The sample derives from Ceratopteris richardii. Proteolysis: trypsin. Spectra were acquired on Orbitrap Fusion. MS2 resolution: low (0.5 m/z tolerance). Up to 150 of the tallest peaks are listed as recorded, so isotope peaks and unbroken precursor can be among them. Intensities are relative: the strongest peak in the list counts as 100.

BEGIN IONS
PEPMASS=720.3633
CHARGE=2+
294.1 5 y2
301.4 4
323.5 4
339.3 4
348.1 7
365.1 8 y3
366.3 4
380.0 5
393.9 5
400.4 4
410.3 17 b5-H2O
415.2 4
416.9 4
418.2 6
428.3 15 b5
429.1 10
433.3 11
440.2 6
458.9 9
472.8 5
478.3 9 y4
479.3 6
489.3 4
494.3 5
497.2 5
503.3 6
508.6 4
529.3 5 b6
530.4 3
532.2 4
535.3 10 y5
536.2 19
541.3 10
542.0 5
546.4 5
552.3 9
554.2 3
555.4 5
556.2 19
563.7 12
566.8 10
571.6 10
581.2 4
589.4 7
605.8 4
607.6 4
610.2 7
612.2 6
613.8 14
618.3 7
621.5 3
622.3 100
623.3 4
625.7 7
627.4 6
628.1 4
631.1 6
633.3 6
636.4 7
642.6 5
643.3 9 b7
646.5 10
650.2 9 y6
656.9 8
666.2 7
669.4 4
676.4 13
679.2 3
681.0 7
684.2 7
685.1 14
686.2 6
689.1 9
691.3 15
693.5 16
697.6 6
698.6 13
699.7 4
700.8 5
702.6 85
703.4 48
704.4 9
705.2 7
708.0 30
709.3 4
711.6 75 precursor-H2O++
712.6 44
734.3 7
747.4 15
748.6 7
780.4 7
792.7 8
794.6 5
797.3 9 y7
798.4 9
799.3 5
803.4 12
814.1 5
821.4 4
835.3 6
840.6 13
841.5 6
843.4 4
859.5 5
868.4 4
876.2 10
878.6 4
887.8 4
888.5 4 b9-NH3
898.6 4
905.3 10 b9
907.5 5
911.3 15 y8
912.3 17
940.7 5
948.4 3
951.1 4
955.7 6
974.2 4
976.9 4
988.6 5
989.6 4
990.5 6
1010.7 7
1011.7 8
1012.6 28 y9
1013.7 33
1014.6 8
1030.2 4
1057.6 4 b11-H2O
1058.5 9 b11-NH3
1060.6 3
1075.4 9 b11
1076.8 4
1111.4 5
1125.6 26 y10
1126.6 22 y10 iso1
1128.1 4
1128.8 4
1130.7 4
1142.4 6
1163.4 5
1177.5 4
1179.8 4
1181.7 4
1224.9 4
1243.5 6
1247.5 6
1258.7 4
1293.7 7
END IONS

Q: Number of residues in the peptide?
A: The peptide has 14 residues.

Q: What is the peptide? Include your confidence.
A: GASVLTNFDGLAM[Oxidation]K [0.99]

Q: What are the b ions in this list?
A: b5, b6, b7, b9 and b11.

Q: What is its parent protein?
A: Uncharacterized protein (KP509_16G049100, A0A8T2SYN6), residues 264 to 277.